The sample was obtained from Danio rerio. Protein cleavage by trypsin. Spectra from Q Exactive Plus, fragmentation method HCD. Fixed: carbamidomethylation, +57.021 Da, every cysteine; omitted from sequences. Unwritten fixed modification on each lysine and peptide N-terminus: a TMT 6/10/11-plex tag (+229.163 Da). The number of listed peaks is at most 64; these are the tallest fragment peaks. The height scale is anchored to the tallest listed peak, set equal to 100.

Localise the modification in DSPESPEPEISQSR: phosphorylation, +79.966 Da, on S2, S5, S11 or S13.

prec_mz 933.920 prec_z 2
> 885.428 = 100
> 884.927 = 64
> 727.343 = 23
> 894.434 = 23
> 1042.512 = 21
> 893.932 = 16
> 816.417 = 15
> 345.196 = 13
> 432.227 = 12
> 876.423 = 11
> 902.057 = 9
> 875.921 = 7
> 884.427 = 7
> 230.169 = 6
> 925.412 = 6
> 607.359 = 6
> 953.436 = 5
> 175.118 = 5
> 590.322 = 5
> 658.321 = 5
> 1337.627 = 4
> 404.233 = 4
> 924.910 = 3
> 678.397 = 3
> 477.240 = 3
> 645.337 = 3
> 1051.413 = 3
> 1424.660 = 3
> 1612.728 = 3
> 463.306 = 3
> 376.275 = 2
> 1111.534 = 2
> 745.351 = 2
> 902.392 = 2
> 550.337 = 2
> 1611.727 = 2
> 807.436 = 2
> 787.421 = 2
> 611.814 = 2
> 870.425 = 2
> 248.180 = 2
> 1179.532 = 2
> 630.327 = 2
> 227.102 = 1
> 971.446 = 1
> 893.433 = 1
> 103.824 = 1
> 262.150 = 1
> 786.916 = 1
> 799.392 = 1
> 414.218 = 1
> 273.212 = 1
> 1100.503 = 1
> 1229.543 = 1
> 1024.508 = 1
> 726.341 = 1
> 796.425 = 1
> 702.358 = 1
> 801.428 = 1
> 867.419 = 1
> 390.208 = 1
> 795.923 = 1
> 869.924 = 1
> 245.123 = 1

Modification at S5 explains b2 at 432.227 and b4 at 658.321; modification at S2 does not. For y5 at 590.322, y7 at 816.417 and y9 at 1042.512, S5 gives a match and placement on S11 gives none. Judged by y5 at 590.322, y7 at 816.417 and y9 at 1042.512, the fit is to S5 and not to S13. DSPES[+79.9663]PEPEISQSR, with S5 as the site.

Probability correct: 99%
Explained peaks: y1 = 175.118; int PE = 227.102; intact tag = 230.169; y2-NH3 = 245.123; y2 = 262.150; b1 = 345.196; y3 = 390.208; a2 = 404.233; b2-H2O = 414.218; b2 = 432.227; y4 = 477.240; y5 = 590.322; a4 = 630.327; b4 = 658.321; b5-H3PO4 = 727.343; y7-NH3 = 799.392; y7 = 816.417; parent-H3PO4 2+ = 884.927; parent-H3PO4 2+ M+1 = 885.428; parent-H2O 2+ = 924.910; parent-H2O 2+ M+1 = 925.412; b7-H3PO4 = 953.436; y9-H2O = 1024.508; y9 = 1042.512; b7 = 1051.413; y10-H3PO4 = 1111.534; b9-H3PO4 = 1179.532; y12-H3PO4 = 1337.627; y13-H3PO4 = 1424.660